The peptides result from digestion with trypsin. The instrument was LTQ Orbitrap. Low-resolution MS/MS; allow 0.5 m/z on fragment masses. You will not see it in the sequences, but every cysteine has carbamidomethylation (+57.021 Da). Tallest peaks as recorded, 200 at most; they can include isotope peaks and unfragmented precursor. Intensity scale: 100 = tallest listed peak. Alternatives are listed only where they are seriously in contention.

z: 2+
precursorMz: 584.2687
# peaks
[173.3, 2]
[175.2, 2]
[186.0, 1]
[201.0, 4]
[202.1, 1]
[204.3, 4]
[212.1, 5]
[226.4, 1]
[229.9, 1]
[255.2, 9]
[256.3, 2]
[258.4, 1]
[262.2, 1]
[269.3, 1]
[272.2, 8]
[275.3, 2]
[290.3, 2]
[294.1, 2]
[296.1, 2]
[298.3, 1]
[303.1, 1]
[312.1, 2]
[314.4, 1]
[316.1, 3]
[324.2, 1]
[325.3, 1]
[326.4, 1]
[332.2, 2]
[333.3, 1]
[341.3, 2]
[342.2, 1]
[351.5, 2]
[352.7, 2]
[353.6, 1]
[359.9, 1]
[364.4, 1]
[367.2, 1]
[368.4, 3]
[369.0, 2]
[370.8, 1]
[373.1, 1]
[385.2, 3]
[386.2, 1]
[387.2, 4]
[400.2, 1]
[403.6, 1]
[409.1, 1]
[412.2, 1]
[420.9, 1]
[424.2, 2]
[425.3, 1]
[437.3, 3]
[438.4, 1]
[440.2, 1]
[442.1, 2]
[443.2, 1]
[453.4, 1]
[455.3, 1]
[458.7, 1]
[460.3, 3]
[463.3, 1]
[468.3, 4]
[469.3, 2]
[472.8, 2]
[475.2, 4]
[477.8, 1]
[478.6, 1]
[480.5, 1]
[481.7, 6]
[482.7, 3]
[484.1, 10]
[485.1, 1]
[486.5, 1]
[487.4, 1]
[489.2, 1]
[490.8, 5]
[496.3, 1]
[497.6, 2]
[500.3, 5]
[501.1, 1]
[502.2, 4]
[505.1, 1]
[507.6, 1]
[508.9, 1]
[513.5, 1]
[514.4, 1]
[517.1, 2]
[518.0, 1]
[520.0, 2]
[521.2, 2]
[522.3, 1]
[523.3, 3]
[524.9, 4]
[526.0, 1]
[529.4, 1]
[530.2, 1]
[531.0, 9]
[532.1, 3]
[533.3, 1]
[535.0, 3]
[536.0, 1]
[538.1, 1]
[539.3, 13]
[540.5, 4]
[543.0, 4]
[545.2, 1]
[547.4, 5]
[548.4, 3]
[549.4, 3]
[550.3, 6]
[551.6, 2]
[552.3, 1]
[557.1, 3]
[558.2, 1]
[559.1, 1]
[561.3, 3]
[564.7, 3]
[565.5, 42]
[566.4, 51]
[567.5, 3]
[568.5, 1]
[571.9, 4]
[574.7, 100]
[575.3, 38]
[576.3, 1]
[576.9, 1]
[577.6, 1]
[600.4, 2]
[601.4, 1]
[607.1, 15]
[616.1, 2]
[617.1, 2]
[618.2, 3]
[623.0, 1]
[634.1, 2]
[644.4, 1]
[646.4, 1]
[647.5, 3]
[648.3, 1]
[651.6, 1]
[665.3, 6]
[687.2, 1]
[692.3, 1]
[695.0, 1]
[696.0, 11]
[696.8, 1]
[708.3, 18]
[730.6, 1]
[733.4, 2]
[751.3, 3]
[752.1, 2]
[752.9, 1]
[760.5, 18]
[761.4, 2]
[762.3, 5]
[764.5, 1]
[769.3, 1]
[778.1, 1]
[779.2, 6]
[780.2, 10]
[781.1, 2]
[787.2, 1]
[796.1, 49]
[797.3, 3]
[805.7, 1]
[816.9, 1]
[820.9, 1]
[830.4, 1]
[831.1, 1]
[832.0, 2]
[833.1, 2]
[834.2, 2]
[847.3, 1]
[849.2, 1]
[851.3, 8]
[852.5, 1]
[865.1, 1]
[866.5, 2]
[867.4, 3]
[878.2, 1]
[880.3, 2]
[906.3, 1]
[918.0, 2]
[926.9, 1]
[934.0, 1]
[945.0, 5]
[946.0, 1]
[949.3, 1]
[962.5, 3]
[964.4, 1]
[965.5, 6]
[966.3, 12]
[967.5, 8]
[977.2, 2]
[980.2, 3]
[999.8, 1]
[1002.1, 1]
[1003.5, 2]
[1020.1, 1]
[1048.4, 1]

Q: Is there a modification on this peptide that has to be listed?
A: Yes, this peptide has oxidation on M9.

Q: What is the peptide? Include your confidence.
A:
1. AESTATGLM(+15.99)DR 99%

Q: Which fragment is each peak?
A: 201.0 is b2, 437.3 is y3, 438.4 is y3 iso1, 460.3 is b5, 484.1 is y9++, 550.3 is y4, 561.3 is b6, 575.3 is parent-H2O++, 607.1 is y5, 618.2 is b7, 708.3 is y6

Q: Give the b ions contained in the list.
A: b2, b5, b6 and b7.

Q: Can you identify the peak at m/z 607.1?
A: The m/z 607.1 peak is y5, meaning the last 5 residues (GLMDR), charge 1+.

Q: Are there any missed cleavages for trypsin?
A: Zero.